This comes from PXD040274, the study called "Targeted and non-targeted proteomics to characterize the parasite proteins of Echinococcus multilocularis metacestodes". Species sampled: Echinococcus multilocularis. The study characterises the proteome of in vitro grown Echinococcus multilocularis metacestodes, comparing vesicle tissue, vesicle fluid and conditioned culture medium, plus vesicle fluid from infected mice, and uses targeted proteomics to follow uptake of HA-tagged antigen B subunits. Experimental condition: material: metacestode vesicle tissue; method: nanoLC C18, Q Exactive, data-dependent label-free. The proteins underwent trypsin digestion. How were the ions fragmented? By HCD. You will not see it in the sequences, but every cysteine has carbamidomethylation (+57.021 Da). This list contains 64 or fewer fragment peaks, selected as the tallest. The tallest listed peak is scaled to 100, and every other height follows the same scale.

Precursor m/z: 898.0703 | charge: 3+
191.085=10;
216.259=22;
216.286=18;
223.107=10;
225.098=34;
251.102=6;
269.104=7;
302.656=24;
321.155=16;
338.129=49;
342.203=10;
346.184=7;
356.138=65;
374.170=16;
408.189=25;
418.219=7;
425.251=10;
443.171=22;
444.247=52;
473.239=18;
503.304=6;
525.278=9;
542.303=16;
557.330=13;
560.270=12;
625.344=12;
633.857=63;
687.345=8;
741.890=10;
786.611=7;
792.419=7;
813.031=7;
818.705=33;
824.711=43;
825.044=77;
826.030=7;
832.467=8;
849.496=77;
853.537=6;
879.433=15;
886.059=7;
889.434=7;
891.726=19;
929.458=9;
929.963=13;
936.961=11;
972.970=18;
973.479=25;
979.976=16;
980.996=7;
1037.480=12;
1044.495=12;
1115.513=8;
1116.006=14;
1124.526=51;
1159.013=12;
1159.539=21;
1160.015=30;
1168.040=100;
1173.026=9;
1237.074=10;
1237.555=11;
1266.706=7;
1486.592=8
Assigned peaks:
849.50: y8
633.86: y11^2
973.48: y17^2 iso1
972.97: y17^2
542.30: y5
929.96: y16^2 iso1
625.34: y11-17^2
1037.48: y18^2
741.89: y13^2
425.25: y8^2
525.28: y5-17
929.46: y16^2
832.47: y8-17
792.42: y14^2
346.18: y3
418.22: internal NFR
1266.71: y11
503.30: y9^2
Leading candidate: SM[+15.9949]HSCESCNTTDNFRPPLPVGNR
Confidence: 0.90
Chemical formula: C108H170N36O39S3; Calculated mass: 2691.1588 Da; Backbone bonds with an ion: 10 of 22; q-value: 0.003; Taxon: Echinococcus multilocularis; Precursor neutral mass: 2691.189 Da; Order taken from the database: S1-C5, C8-N9, T11-D12, N13-F14, P16-L18, P19-V20, G21-R23